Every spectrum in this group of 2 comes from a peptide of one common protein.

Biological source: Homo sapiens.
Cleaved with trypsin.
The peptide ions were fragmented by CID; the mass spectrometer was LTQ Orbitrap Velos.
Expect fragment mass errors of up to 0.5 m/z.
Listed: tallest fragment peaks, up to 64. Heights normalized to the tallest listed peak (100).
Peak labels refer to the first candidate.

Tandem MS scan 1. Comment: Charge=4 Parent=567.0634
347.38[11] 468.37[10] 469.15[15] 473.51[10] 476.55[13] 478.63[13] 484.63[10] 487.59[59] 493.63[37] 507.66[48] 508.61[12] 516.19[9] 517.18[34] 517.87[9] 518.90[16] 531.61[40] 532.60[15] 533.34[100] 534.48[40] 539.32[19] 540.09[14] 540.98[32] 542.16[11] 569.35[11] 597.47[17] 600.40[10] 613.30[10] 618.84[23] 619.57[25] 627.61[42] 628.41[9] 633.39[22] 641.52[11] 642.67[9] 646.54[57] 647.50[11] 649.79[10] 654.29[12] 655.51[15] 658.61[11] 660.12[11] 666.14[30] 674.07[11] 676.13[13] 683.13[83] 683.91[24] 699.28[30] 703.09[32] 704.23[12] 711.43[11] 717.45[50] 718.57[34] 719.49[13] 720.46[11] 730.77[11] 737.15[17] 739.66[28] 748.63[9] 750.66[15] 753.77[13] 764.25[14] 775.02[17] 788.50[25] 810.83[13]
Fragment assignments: 533.34 y5 | 646.54 y6 +I | 717.45 y7 +A | 788.50 y8 +A | 468.37 b4 | 539.32 b5 +A | 618.84 b11^2 | 683.13 b12^2 +K | 739.66 b13^2 +L | 493.63 b13^3 | 775.02 b14^2 +A | 517.18 b14^3 | 540.98 b15^3 +A | 534.48 y5 isotope | 647.50 y6 isotope
Proposed peptide: [Gln->pyro-Glu]-QRAEAERVLAEKLAAIGEATR (0.99)

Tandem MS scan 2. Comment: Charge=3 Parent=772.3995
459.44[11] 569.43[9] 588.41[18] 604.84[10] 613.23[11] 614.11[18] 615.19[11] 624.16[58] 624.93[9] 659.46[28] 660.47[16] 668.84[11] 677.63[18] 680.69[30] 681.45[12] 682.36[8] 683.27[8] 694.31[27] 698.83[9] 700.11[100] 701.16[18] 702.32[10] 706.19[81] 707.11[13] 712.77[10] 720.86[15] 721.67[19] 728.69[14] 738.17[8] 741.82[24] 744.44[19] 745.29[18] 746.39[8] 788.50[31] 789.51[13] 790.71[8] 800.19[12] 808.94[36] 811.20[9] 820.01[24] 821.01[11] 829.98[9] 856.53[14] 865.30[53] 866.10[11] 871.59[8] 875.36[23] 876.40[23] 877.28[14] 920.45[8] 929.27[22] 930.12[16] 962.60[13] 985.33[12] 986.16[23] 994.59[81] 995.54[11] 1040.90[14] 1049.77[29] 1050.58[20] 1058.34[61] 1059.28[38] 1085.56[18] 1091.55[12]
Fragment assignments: 459.44 y4 | 588.41 y5 +E | 659.46 y6 +A | 788.50 y7 +E | 962.60 y9 +SS | 624.16 y11^2 +RQ | 680.69 y12^2 +L | 744.44 y13^2 +Q | 865.30 y15^2 +LQ | 1058.34 y18^2 +QEE | 706.19 y18^3 | 677.63 b11^2 | 720.86 b12^2 +S | 660.47 y6 isotope | 789.51 y7 isotope
Proposed peptide: SIQEELQQLRQSSEAEIQAK (0.99)

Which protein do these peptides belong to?
Plectin (PLEC, Q15149).